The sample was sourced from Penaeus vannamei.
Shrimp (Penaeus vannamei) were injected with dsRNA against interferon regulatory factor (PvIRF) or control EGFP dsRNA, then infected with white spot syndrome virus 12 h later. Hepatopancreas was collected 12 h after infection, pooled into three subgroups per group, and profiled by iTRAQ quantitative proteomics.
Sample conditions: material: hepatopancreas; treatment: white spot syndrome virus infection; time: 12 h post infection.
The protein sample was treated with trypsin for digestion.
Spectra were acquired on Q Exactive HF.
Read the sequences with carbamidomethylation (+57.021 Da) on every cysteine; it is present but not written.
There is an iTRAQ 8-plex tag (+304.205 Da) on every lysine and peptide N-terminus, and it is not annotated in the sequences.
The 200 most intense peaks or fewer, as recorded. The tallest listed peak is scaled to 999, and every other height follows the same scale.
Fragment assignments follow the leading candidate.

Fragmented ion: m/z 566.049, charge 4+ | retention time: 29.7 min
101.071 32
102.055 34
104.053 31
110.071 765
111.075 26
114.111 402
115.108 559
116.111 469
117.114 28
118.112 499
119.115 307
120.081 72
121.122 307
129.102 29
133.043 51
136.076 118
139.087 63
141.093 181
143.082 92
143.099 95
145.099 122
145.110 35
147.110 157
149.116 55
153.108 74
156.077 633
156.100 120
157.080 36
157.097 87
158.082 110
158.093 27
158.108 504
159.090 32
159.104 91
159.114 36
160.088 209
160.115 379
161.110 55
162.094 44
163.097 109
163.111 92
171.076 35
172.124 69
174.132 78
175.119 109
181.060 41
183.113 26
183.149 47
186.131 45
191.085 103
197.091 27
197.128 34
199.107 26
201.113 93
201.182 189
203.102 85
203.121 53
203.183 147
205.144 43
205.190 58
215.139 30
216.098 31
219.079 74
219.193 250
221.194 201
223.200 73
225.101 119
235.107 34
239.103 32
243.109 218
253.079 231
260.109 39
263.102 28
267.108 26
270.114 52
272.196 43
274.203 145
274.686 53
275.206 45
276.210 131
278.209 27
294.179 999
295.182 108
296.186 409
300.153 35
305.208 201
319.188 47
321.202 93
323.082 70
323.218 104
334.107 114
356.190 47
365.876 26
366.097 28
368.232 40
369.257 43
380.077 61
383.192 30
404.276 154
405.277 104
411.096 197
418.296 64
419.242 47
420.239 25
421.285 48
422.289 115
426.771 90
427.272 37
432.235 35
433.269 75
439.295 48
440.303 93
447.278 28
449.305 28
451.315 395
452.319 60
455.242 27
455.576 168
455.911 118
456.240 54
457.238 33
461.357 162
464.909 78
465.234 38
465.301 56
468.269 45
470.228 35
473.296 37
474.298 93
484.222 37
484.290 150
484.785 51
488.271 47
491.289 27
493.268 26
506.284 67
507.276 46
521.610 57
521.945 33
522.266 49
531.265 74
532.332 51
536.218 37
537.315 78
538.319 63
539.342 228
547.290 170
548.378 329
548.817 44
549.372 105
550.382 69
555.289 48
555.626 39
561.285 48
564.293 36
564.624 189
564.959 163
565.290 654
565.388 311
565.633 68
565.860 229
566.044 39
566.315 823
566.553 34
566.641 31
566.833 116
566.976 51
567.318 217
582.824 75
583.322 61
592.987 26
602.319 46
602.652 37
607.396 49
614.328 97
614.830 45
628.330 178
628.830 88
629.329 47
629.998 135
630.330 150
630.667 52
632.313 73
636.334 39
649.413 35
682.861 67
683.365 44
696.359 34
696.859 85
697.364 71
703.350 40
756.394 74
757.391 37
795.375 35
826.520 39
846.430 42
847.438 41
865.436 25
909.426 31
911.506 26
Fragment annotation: 156.08 (y1), 243.11 (y2), 356.19 (y3), 457.24 (y4), 756.39 (y7), 369.26 (b1^2), 426.77 (b2^2), 484.29 (b3^2), 628.33 (b5^2), 696.86 (b6^2), 464.91 (b6^3), 521.61 (b8^3), 846.43 (b9^2), 602.32 (b10^3), 225.10 (y2-H2O), 101.07 (imm(Q)), 102.06 (imm(E)), 110.07 (imm(H)), 133.04 (imm(C(cam))), 114.11 (reporter), 115.11 (reporter), 116.11 (reporter), 117.11 (reporter), 118.11 (reporter), 119.12 (reporter), 121.12 (reporter), 111.08 (imm(H) isotope), 157.08 (y1 isotope), 427.27 (b2^2 isotope), 521.95 (b8^3 isotope), 602.65 (b10^3 isotope), 628.83 (b5^2 isotope), 629.33 (b5^2 2nd isotope), 697.36 (b6^2 isotope), 757.39 (y7 isotope)
First choice: KDDQCHLGELTISH - 99%
PTMs: only the fixed ones
Calculated monoisotopic mass: 2260.1731 Da
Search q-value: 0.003
Precursor neutral mass: 2260.167 Da
Termini: one end was not made by the enzyme
Order not fixed by the main ion series: Q4-C5